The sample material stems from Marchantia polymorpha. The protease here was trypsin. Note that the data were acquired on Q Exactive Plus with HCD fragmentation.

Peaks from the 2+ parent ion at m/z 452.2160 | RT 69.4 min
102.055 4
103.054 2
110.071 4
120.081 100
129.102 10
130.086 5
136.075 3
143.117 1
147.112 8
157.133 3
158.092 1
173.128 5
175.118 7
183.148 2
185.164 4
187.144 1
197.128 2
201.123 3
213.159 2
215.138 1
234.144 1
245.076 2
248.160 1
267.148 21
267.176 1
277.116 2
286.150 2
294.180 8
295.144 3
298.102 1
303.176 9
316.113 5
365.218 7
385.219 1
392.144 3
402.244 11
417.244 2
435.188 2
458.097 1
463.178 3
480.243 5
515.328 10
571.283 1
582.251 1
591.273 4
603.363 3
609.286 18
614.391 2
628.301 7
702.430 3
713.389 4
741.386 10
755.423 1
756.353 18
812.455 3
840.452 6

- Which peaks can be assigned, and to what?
  102.06 is immonium E | 120.08 is immonium F | 129.10 is y(1)-H2O | 130.09 is y(1)-NH3 | 147.11 is y(1) | 245.08 is int(ED) | 267.15 is a(2) | 277.12 is int(FE) | 294.18 is y(2) | 295.14 is b(2) | 298.10 is int(EDA-H2O) | 316.11 is int(EDA) | 365.22 is y(3) | 392.14 is int(FED) | 463.18 is int(FEDA) | 480.24 is y(4) | 591.27 is y(5)-H2O | 609.29 is y(5) | 756.35 is y(6)

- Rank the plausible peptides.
  FFEDAFK
Reliability: secure

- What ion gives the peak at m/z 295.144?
  It is b(2) at m/z 295.144: the first 2 residues (FF), charge 1+.

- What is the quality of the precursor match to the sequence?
  The calculated value is m/z 452.2160, and the resulting error is 0.0 ppm.